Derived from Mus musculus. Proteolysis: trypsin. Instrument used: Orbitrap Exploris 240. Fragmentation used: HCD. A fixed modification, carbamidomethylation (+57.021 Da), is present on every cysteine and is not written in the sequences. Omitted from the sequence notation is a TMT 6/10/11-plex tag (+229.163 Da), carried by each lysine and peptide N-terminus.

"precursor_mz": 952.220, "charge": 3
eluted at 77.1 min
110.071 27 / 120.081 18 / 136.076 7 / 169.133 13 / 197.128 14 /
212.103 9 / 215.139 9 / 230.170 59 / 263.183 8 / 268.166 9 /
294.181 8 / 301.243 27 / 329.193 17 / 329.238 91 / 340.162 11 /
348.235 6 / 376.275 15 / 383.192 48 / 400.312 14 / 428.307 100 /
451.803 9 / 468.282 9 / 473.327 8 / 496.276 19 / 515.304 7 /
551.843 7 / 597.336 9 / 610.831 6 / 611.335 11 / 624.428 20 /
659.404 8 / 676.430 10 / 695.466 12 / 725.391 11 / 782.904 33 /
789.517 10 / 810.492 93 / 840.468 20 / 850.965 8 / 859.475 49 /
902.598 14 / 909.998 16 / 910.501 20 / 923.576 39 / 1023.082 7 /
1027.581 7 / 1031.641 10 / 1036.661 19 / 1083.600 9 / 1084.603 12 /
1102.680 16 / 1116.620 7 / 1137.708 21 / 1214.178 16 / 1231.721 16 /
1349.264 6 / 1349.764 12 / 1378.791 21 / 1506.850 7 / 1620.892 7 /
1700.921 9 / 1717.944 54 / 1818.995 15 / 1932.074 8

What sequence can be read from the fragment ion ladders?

The 3+ precursor at m/z 952.220 corresponds to a neutral mass of 2853.638 Da.

Here is the y series, read from the C-terminus and starting from water plus a proton (19.018):
y1 376.275: +357.257 = K(+229.16)
y ion 676.430: +300.155 = a gap of unknown composition
y ion 789.517: +113.087 = L/I
y ion 902.598: +113.081 = L/I
y ion 1031.641: +129.043 = E
y ion 1102.680: +71.039 = A
y ion 1231.721: +129.041 = E
y ion 1378.791: +147.070 = F
y ion 1506.850: +128.059 = Q
y ion 1620.892: +114.042 = N
y ion 1717.944: +97.052 = P
y ion 1818.995: +101.051 = T
y ion 1932.074: +113.079 = L/I
From the end of the y ladder to the whole peptide (MH+): 922.57 = a gap of unknown composition

From a start of one proton (1.007), the b ions read from the N-terminal end:
b1 329.238: +328.231 = V with the terminal +229.16
b2 428.307: +99.069 = V
b4 624.428: +196.121 = possibly P + V (order not shown)
b5 695.466: +71.038 = A
b6 810.492: +115.026 = D
b7 923.576: +113.084 = L/I
b8 1036.661: +113.085 = L/I
b9 1137.708: +101.047 = T

That gives VV[196.121 Da]ADLLTPNQFEAELL[300.155 Da]K; these steps do not settle the rest. I and L are not distinguished.

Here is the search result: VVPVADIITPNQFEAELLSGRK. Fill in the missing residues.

PV weighs 196.121, for the gap of 196.121.
SGR weighs 300.155, for the gap of 300.155.
Its calculated mass is 2853.637 Da, and the precursor gives 2853.638.

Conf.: near certain, 99%
Labelled peaks:
ion	m/z
Imm-F	120.081
VP-CO internal	169.133
VP internal	197.128
PN internal	212.103
IT internal	215.139
cleaved tag	230.170
PVA internal	268.166
a(1)	301.243
b(1)	329.238
PNQ internal	340.162
y(1)	376.275
PVAD internal	383.192
a(2)	400.312
b(2)	428.307
y(6)^2	451.803
PVADI internal	496.276
y(8)^2	551.843
b(4)	624.428
y(4)-NH3	659.404
y(4)	676.430
b(5)	695.466
y(5)	789.517
b(6)	810.492
y(13)-NH3^2	850.965
y(13)^2	859.475
y(6)	902.598
y(14)^2	909.998
y(14)^2 13C	910.501
b(7)	923.576
y(16)^2	1023.082
y(7)	1031.641
b(8)	1036.661
y(8)	1102.680
b(9)	1137.708
y(20)^2	1214.178
y(9)	1231.721
y(10)	1378.791
y(11)	1506.850
y(12)	1620.892
y(13)-NH3	1700.921
y(13)	1717.944
y(14)	1818.995
y(15)	1932.074